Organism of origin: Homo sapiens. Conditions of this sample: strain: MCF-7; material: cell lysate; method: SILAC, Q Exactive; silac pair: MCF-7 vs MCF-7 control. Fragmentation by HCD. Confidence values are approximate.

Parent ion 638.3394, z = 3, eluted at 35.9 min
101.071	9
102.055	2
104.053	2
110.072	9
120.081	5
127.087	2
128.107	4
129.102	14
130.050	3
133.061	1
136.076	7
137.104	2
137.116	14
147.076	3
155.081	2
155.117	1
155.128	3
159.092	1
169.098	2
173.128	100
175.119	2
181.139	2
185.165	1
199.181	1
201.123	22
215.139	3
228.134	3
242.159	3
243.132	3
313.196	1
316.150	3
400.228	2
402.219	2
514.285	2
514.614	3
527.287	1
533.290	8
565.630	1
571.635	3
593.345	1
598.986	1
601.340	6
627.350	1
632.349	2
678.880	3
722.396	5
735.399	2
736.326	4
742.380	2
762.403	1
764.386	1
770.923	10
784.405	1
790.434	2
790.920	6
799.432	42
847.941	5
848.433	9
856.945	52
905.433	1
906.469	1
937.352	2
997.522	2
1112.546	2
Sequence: TVDGPSGKLWRDGRGALQ
Confidence: confident, 99%
Runners-up: none
Formula: C82H133N27O26 | Calculated monoisotopic mass: 1911.9915 Da | Mass error: +2.5 ppm | Explained intensity: 72% | Precursor neutral mass: 1911.996 Da | Residues whose order the peaks leave open: T1-V2, G7-K8, L9-D12, G13-L17
Peak identities: 101.071 -> Imm-Q, 127.087 -> int. GP-CO, 130.050 -> y1-NH3, 147.076 -> y1, 155.081 -> int. GP, 159.092 -> Imm-W, 173.128 -> a2, 201.123 -> b2, 243.132 -> y2-NH3, 316.150 -> b3, 533.290 -> y15(3+), 571.635 -> y16(3+), 601.340 -> y6, 678.880 -> y12(2+), 722.396 -> y13(2+), 742.380 -> b8, 762.403 -> y14-NH3(2+), 770.923 -> y14(2+), 790.920 -> y15-NH3(2+), 799.432 -> y15(2+), 847.941 -> y16-H2O(2+), 848.433 -> y16-NH3(2+), 856.945 -> y16(2+)